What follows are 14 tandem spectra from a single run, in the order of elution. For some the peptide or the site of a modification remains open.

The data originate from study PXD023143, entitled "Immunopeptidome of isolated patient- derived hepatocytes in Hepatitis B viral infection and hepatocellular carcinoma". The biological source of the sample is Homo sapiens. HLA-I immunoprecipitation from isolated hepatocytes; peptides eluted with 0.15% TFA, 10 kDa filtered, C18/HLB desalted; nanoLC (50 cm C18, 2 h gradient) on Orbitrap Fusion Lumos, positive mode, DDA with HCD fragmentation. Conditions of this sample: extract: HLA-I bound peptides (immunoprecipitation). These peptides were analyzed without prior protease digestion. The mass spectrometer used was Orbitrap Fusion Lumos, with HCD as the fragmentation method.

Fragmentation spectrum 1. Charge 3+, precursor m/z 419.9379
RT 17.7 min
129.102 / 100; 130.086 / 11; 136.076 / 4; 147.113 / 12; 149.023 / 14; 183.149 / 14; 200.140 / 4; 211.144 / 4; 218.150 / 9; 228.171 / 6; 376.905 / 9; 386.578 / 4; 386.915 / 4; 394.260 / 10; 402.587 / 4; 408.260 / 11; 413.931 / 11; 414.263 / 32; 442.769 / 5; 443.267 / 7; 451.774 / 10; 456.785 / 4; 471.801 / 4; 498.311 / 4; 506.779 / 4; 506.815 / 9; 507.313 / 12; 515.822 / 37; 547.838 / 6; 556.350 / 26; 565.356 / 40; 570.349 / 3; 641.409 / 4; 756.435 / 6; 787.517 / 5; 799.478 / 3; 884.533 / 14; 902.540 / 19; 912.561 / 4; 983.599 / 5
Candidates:
1) KVKDATRKIAK | high
PTMs: none
Neutral mass: 1256.792 Da
Marked peaks: 147.113 = y1+, 218.150 = y2+, 787.517 = y7+, 394.260 = y7++, 902.540 = y8+, 451.774 = y8++, 515.822 = y9++, 565.356 = y10++, 228.171 = b2+, 799.478 = b7+, 556.350 = b10++, 129.102 = y1-H2O+, 130.086 = y1-NH3+, 200.140 = y2-H2O+, 884.533 = y8-H2O+, 442.769 = y8-H2O++, 506.815 = y9-H2O++, 507.313 = y9-NH3++, 211.144 = b2-NH3+, 547.838 = b10-NH3++, 413.931 = p-H2O+++, 414.263 = p-NH3+++

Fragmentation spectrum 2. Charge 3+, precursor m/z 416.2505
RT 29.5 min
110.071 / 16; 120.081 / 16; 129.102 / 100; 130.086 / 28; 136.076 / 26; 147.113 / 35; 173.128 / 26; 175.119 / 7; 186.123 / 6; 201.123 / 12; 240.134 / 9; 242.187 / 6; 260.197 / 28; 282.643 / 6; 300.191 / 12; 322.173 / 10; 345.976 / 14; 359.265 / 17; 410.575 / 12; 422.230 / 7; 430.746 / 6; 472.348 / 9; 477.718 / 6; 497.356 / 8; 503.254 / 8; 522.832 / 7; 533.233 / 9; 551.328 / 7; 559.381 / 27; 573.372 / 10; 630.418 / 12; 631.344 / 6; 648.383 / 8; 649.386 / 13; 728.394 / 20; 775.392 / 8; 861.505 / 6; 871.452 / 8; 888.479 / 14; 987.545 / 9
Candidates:
1) KEKGSSASLVLK | high
PTMs: none
Neutral mass: 1245.730 Da
Marked peaks: 147.113 = y1+, 260.197 = y2+, 359.265 = y3+, 472.348 = y4+, 559.381 = y5+, 630.418 = y6+, 861.505 = y9+, 775.392 = b8+, 888.479 = b9+, 987.545 = b10+, 129.102 = y1-H2O+, 130.086 = y1-NH3+, 242.187 = y2-H2O+, 240.134 = b2-H2O+, 871.452 = b9-NH3+, 410.575 = p-NH3+++, 300.191 = SLV internal

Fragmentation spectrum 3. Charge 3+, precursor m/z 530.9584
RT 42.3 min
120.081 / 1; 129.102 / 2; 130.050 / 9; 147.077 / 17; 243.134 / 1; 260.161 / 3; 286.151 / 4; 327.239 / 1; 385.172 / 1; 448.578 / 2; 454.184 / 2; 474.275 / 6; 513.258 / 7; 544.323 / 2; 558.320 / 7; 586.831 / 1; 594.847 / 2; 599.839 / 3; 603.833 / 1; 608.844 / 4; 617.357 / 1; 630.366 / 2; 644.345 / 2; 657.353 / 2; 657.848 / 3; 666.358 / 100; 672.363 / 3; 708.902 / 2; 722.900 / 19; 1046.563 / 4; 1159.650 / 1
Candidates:
1) REPPPRTLPATDLQ | fairly high
PTMs: none
Neutral mass: 1589.853 Da
Marked peaks: 147.077 = y1+, 260.161 = y2+, 286.151 = b2+, 474.275 = b8++, 558.320 = b10++, 608.844 = b11++, 666.358 = b12++, 722.900 = b13++, 130.050 = y1-NH3+, 243.134 = y2-NH3+, 599.839 = b11-H2O++, 657.353 = b12-H2O++, 657.848 = b12-NH3++, 385.172 = PATD internal

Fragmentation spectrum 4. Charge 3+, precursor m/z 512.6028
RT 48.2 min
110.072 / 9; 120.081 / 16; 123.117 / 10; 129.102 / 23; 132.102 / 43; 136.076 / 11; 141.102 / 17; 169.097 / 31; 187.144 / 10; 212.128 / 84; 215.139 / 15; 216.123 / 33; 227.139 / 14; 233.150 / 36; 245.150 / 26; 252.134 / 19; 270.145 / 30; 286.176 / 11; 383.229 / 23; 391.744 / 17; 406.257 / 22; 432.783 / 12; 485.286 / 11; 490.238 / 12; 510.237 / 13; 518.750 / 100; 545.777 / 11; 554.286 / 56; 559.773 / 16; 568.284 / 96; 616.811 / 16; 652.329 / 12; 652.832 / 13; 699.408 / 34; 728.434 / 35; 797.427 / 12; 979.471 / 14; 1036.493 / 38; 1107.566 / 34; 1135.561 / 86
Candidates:
1) SNHGARQLDGVPATI | fairly high
PTMs: none
Neutral mass: 1534.787 Da
Marked peaks: 132.102 = y1+, 233.150 = y2+, 979.471 = b9+, 490.238 = b9++, 1036.493 = b10+, 518.750 = b10++, 1135.561 = b11+, 568.284 = b11++, 616.811 = b12++, 652.329 = b13++, 215.139 = y2-H2O+, 286.176 = y3-H2O+, 383.229 = y4-H2O+, 510.237 = b10-NH3++, 559.773 = b11-NH3++, 1107.566 = a11+, 141.102 = PA-CO internal, 169.097 = PA internal, 252.134 = PAT-H2O internal, 270.145 = PAT internal, 110.072 = H immonium, 652.832 = b13++ 13C

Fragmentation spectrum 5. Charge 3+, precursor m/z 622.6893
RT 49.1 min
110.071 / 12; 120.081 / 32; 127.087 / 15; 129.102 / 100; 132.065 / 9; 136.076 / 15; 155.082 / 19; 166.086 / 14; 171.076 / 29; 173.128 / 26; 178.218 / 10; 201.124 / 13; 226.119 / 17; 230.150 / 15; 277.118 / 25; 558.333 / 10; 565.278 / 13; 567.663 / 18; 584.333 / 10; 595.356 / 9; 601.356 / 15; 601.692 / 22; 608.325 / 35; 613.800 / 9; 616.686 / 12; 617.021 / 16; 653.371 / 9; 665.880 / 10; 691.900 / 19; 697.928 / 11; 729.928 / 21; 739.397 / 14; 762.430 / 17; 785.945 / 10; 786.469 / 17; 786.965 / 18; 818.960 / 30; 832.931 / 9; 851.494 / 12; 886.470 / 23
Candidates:
1) TKIIRDKGTM(ox)LGKIEF | fairly high
PTMs: oxidation on M10
Neutral mass: 1865.046 Da
Marked peaks: 166.086 = y1+, 818.960 = y14++, 230.150 = b2+, 665.880 = b12++, 729.928 = b13++, 786.469 = b14++, 277.118 = y2-H2O+, 786.965 = y14-CH4SO++, 601.356 = p-CH4SO+++, 616.686 = p-H2O+++, 120.081 = F immonium, 601.692 = p-CH4SO+++ 13C, 617.021 = p-H2O+++ 13C

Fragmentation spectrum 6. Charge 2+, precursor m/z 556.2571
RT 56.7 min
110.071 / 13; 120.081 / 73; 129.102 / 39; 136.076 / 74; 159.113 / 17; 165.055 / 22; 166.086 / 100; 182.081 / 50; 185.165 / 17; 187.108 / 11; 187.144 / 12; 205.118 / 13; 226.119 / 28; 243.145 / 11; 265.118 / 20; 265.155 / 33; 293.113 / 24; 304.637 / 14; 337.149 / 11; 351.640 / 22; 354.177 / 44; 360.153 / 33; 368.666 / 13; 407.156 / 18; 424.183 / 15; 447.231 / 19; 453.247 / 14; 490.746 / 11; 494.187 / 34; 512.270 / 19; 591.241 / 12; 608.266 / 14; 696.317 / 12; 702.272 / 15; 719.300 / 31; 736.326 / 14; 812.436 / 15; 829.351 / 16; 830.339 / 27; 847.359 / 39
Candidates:
1) YENSPQQVF | high
PTMs: none
Neutral mass: 1110.500 Da
Marked peaks: 166.086 = y1+, 265.155 = y2+, 293.113 = b2+, 407.156 = b3+, 494.187 = b4+, 591.241 = b5+, 719.300 = b6+, 847.359 = b7+, 702.272 = b6-NH3+, 829.351 = b7-H2O+, 830.339 = b7-NH3+, 265.118 = a2+, 226.119 = PQ internal, 354.177 = PQQ internal, 453.247 = PQQV internal, 120.081 = F immonium, 136.076 = Y immonium

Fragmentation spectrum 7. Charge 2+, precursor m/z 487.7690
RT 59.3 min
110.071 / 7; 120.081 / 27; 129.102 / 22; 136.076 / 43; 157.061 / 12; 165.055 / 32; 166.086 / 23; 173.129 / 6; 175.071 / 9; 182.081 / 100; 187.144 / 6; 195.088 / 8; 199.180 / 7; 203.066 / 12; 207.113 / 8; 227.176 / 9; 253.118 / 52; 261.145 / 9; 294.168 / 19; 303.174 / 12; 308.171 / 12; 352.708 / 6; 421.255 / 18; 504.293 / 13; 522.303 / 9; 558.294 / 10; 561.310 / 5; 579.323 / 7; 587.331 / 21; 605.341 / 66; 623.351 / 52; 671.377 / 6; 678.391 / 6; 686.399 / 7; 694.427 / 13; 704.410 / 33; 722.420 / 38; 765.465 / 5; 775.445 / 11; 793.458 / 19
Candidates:
1) HGLLTTVAY | high
PTMs: none
Neutral mass: 973.523 Da
Marked peaks: 182.081 = y1+, 253.118 = y2+, 195.088 = b2+, 308.171 = b3+, 421.255 = b4+, 522.303 = b5+, 623.351 = b6+, 722.420 = b7+, 793.458 = b8+, 504.293 = b5-H2O+, 605.341 = b6-H2O+, 303.174 = b6-H2O++, 704.410 = b7-H2O+, 352.708 = b7-H2O++, 775.445 = b8-H2O+, 694.427 = a7+, 765.465 = a8+, 199.180 = LL-CO internal, 227.176 = LL internal, 110.071 = H immonium, 136.076 = Y immonium

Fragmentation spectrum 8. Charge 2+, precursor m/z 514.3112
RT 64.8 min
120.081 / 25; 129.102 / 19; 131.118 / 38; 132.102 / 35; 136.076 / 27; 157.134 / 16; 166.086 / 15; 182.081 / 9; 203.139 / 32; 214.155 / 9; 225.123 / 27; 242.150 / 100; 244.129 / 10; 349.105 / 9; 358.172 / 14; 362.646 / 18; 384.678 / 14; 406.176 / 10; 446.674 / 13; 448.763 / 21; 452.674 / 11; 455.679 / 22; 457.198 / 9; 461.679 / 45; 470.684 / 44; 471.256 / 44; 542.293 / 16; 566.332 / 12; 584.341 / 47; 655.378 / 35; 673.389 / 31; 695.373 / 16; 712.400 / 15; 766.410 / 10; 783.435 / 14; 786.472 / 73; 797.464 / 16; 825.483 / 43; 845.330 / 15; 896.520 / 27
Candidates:
1) KLNDIQLAL | low
2) LQINDKIAL | low
The fragments do not clearly separate these candidates.
Neutral mass: 1026.608 Da
Marked peaks (best match): 132.102 = y1+, 203.139 = y2+, 471.256 = b4+, 584.341 = b5+, 712.400 = b6+, 825.483 = b7+, 896.520 = b8+, 448.763 = b8++, 566.332 = b5-H2O+, 695.373 = b6-NH3+

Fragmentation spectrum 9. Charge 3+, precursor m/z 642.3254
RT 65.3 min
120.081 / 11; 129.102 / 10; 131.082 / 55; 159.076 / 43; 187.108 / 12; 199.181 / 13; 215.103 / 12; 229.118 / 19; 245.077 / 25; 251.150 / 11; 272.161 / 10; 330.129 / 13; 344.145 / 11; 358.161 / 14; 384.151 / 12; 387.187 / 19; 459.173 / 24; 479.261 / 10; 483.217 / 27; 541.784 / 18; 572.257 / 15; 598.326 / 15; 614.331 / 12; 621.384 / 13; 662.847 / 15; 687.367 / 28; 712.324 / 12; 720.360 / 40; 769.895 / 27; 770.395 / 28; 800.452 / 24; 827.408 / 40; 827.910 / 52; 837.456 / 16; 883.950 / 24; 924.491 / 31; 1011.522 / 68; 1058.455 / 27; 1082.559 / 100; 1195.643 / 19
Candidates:
1) SALDVDEIASSTDRPHLV | high
PTMs: none
Neutral mass: 1923.954 Da
Marked peaks: 621.384 = y5+, 837.456 = y7+, 924.491 = y8+, 1011.522 = y9+, 1082.559 = y10+, 541.784 = y10++, 1195.643 = y11+, 598.326 = y11++, 662.847 = y12++, 720.360 = y13++, 769.895 = y14++, 827.408 = y15++, 883.950 = y16++, 159.076 = b2+, 272.161 = b3+, 387.187 = b4+, 131.082 = a2+, 187.108 = DV-CO internal, 215.103 = DV internal, 229.118 = LD internal, 245.077 = DE internal, 251.150 = HL internal, 330.129 = DVD internal, 344.145 = VDE internal, 358.161 = DEI internal, 459.173 = DVDE internal, 770.395 = y14++ 13C, 827.910 = y15++ 13C

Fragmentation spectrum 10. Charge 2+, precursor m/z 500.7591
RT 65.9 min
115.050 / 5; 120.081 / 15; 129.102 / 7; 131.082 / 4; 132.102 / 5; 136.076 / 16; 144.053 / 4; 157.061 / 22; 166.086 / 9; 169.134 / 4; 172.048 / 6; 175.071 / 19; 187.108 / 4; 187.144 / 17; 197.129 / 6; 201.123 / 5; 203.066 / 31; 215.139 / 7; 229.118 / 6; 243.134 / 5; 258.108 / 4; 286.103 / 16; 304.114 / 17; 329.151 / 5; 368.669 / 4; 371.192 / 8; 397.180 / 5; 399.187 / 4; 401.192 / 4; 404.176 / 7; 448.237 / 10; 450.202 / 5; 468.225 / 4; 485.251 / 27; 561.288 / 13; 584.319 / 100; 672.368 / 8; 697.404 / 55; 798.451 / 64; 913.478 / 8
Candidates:
1) SDTLVRYF | high
PTMs: none
Neutral mass: 999.504 Da
Marked peaks: 166.086 = y1+, 329.151 = y2+, 485.251 = y3+, 584.319 = y4+, 697.404 = y5+, 798.451 = y6+, 913.478 = y7+, 203.066 = b2+, 304.114 = b3+, 672.368 = b6+, 468.225 = y3-NH3+, 448.237 = y7-H2O++, 286.103 = b3-H2O+, 399.187 = b4-H2O+, 175.071 = a2+, 187.144 = TL-CO internal, 197.129 = TL-H2O internal, 215.139 = TL internal, 120.081 = F immonium, 136.076 = Y immonium

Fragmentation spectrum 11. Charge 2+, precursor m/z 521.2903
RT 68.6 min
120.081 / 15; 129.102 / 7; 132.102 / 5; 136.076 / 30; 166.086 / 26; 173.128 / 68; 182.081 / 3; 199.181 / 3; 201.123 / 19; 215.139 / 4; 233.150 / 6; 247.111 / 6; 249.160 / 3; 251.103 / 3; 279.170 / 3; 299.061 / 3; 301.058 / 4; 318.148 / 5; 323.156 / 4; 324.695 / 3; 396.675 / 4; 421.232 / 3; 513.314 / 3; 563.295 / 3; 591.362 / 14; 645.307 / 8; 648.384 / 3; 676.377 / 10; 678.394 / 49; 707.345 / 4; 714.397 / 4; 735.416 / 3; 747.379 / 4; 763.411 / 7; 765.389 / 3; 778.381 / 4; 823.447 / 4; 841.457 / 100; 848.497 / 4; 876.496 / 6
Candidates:
1) SLYSGRVIF | high
PTMs: none
Neutral mass: 1040.566 Da
Marked peaks: 166.086 = y1+, 279.170 = y2+, 591.362 = y5+, 678.394 = y6+, 841.457 = y7+, 421.232 = y7++, 201.123 = b2+, 763.411 = b7+, 876.496 = b8+, 823.447 = y7-H2O+, 173.128 = a2+, 735.416 = a7+, 848.497 = a8+, 251.103 = YS internal, 120.081 = F immonium, 136.076 = Y immonium

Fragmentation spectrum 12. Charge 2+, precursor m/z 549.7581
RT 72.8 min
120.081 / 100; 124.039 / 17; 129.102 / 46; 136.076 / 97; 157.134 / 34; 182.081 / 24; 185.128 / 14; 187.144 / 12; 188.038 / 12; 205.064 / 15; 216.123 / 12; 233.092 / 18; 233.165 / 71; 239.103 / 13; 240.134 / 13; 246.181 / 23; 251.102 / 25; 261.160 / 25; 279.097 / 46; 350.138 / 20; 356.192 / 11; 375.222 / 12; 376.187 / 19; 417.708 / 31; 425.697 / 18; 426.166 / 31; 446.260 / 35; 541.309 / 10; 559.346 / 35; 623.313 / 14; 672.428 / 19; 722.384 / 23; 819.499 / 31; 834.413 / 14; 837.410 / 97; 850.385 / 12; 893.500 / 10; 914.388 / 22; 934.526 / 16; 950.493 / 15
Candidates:
1) ALPHFFM(ox)GY | fairly high
PTMs: oxidation on M7
Neutral mass: 1097.502 Da
Marked peaks: 182.081 = y1+, 239.103 = y2+, 914.388 = y7+, 185.128 = b2+, 850.385 = y7-CH4SO+, 157.134 = a2+, 120.081 = F immonium, 136.076 = Y immonium
Probable co-eluting peptide: YDFLIAEKV (2+, m/z 549.30): 246.181 = y2+, 279.097 = b2+, 375.222 = y3+, 426.166 = b3+, 446.260 = y4+, 559.346 = y5+, 672.428 = y6+, 819.499 = y7+, 934.526 = y8+

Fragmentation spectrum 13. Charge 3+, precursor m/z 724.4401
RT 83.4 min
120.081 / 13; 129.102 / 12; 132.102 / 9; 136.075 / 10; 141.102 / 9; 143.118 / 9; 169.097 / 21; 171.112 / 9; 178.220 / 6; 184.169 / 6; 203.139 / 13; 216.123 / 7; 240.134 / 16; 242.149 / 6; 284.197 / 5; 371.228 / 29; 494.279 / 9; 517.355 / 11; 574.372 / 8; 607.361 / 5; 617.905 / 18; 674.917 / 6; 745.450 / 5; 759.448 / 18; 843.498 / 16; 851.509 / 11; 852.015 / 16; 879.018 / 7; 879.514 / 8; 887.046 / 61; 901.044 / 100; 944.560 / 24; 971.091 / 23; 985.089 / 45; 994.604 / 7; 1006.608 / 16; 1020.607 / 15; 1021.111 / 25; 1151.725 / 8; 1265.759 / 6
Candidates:
1) GLLPGARGTQLLPRLTGVPAAL | fairly high
PTMs: none
Neutral mass: 2170.298 Da
Marked peaks: 132.102 = y1+, 203.139 = y2+, 371.228 = y4+, 994.604 = y10+, 674.917 = y13++, 944.560 = y19++, 171.112 = b2+, 284.197 = b3+, 851.509 = b17++, 901.044 = b18++, 985.089 = b20++, 1020.607 = b21++, 143.118 = a2+, 141.102 = PA-CO internal, 169.097 = PA internal, 240.134 = PAA internal, 242.149 = QL internal, 852.015 = b17++ 13C, 1021.111 = b21++ 13C

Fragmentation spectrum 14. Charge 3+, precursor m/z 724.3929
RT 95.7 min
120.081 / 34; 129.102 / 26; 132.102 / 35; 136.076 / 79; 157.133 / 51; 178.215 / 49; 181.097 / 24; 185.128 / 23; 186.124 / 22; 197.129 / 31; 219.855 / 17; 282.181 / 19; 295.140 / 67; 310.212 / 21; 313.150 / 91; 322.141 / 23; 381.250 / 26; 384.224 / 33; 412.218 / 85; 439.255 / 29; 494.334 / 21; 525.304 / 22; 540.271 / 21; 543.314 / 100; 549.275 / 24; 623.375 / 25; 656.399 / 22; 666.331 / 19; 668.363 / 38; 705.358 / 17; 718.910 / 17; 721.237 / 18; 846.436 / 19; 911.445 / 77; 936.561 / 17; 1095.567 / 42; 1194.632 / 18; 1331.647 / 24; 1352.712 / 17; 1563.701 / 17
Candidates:
1) ALPVIETQAGDVSAYIPTNVI | high
PTMs: none
Neutral mass: 2170.157 Da
Marked peaks: 132.102 = y1+, 543.314 = y5+, 656.399 = y6+, 185.128 = b2+, 282.181 = b3+, 381.250 = b4+, 494.334 = b5+, 623.375 = b6+, 1095.567 = b11+, 1194.632 = b12+, 1352.712 = b14+, 525.304 = y5-H2O+, 157.133 = a2+, 295.140 = PTN-H2O internal, 310.212 = LPV internal, 313.150 = PTN internal, 322.141 = SAY internal, 412.218 = PTNV internal, 439.255 = PVIE internal, 668.363 = PVIETQ internal, 136.076 = Y immonium